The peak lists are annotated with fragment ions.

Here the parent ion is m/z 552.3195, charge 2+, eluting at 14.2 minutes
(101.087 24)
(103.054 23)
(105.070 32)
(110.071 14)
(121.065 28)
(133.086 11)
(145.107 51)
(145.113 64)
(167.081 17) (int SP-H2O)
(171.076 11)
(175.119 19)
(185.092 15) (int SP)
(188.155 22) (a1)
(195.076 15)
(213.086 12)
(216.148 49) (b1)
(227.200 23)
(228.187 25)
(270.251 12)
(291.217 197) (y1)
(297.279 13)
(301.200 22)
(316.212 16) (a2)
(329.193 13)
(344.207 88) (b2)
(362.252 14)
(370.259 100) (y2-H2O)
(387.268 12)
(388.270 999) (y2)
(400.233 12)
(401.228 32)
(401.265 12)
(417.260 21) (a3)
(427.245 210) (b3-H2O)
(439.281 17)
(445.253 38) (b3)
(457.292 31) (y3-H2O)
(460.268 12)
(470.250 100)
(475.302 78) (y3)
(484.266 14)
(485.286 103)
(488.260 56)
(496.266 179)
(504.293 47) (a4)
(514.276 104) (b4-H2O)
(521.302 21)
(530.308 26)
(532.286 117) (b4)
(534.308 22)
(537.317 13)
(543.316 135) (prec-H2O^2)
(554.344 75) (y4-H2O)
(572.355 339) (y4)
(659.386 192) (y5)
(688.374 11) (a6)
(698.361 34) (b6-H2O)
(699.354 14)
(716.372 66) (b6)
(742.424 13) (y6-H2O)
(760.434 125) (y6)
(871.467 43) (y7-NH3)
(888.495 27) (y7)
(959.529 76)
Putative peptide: (itraq4)-AQTSPSPK(itraq4)
Estimated confidence: secure
Alternatives: none in contention
Formula: C42[13C]6H82N12[15N]2O15; Error: +1.7 ppm; Explained intensity: 74%; Bond coverage: 7 of 7; Organism: Homo sapiens; Peptide ends: one end was not made by the enzyme

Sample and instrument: The specimen is from Homo sapiens. Recorded for this sample: material: brain vessel tissue; groups in itraq mix: control and three intracranial aneurysm subgroups (pooled). Digestion of the proteins employed trypsin. Acquisition: HCD on LTQ Orbitrap.